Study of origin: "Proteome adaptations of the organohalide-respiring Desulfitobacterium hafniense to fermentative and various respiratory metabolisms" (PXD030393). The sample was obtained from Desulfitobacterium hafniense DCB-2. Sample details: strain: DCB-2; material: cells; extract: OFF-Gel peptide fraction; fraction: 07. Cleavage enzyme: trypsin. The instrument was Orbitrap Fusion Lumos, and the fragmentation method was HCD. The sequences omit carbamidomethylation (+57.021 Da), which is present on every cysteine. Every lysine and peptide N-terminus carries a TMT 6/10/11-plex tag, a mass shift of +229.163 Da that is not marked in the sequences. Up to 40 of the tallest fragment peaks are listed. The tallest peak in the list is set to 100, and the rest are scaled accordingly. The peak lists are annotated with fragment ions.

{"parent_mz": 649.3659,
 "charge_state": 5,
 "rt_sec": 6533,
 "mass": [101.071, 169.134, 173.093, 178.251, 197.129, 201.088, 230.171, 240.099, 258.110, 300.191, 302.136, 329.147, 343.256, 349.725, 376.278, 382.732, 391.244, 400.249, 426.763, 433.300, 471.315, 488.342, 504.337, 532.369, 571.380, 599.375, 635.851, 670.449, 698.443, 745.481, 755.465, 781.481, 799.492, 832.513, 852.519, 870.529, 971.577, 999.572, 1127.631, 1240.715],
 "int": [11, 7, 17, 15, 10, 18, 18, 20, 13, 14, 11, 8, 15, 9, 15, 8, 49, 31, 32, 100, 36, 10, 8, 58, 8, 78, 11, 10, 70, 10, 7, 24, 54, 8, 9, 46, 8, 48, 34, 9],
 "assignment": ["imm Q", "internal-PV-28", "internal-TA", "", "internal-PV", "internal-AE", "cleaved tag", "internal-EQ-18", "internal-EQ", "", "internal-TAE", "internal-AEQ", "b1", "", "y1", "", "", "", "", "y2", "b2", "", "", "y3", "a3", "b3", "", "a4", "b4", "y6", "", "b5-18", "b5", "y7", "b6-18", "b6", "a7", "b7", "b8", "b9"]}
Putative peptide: LQQVTAEQLGM(+15.99)NPVLTVAANSSGGVVGK
Assignment confidence: firm
Modifications: oxidation on M11
Molecular formula: C134[13C]8H242N36[15N]2O45S
Calculated mass: 3241.7746 Da
Error: +5.7 ppm
Protein: L-lactate permease (Dhaf_3406, B8FPJ2)
Residues whose order the peaks leave open: G10-S21, G23-V25